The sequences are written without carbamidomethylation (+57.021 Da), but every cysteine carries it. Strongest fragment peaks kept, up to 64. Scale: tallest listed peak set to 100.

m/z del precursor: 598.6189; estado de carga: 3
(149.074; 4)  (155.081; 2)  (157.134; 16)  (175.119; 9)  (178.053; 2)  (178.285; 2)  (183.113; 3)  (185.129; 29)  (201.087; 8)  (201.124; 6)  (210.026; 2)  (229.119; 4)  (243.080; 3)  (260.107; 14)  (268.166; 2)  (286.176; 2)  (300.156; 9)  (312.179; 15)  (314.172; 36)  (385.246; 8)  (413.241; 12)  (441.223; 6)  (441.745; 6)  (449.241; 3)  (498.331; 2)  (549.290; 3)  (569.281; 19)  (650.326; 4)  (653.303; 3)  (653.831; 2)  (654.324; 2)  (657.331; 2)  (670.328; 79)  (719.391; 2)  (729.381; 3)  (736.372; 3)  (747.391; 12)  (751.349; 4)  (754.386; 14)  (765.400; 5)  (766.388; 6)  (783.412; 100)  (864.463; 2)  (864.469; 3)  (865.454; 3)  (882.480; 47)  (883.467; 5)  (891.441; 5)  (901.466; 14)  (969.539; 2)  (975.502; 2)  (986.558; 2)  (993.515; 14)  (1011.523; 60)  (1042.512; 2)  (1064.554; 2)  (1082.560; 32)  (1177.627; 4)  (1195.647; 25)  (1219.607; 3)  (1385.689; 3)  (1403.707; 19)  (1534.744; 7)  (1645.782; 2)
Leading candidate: MQMPSSAGLHPTGHQSK (0.90)
PTMs: none
Calculated mass: 1792.8349 Da
Error: -0.0 ppm
Explained intensity: 11%
Bond coverage: 7 of 16
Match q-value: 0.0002
Protein match: Ribosome biogenesis regulatory protein homolog (Rrs1, Q9CYH6)
Species: Mus musculus
Residues whose order the peaks leave open: M1-Q2, S6-L9, T12-K17
Interpreted peaks:
(149.074; 4)[none]  (155.081; 2)[none]  (157.134; 16)[none]  (175.119; 9)[none]  (178.053; 2)[none]  (178.285; 2)[none]  (183.113; 3)[none]  (185.129; 29)[none]  (201.087; 8)[none]  (201.124; 6)[none]  (210.026; 2)[none]  (229.119; 4)[none]  (243.080; 3)[b2-NH3]  (260.107; 14)[b2]  (268.166; 2)[none]  (286.176; 2)[none]  (300.156; 9)[none]  (312.179; 15)[none]  (314.172; 36)[none]  (385.246; 8)[none]  (413.241; 12)[none]  (441.223; 6)[none]  (441.745; 6)[none]  (449.241; 3)[none]  (498.331; 2)[none]  (549.290; 3)[none]  (569.281; 19)[none]  (650.326; 4)[none]  (653.303; 3)[none]  (653.831; 2)[y13(2+)]  (654.324; 2)[none]  (657.331; 2)[y6]  (670.328; 79)[none]  (719.391; 2)[none]  (729.381; 3)[none]  (736.372; 3)[y7-H2O]  (747.391; 12)[none]  (751.349; 4)[none]  (754.386; 14)[y7]  (765.400; 5)[none]  (766.388; 6)[none]  (783.412; 100)[none]  (864.463; 2)[none]  (864.469; 3)[none]  (865.454; 3)[none]  (882.480; 47)[none]  (883.467; 5)[none]  (891.441; 5)[y8]  (901.466; 14)[none]  (969.539; 2)[none]  (975.502; 2)[none]  (986.558; 2)[none]  (993.515; 14)[none]  (1011.523; 60)[none]  (1042.512; 2)[none]  (1064.554; 2)[none]  (1082.560; 32)[none]  (1177.627; 4)[none]  (1195.647; 25)[none]  (1219.607; 3)[y12]  (1385.689; 3)[y14-H2O]  (1403.707; 19)[y14]  (1534.744; 7)[y15]  (1645.782; 2)[y16-NH3]

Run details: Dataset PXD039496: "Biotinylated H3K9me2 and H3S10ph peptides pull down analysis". The origin of the sample is Mus musculus. Conditions of this sample: strain: EGFP-SSC cell line; material: spermatogonial stem cell lysate; treatment: H3S10ph peptide bait; time: 48 h differentiation co-culture; extract: biotin-streptavidin peptide pull-down, on-bead digest. Proteins were digested with trypsin. Run on Orbitrap Fusion Lumos. Multiply charged fragments may be listed at their singly charged m/z, since the data were charge-deconvoluted.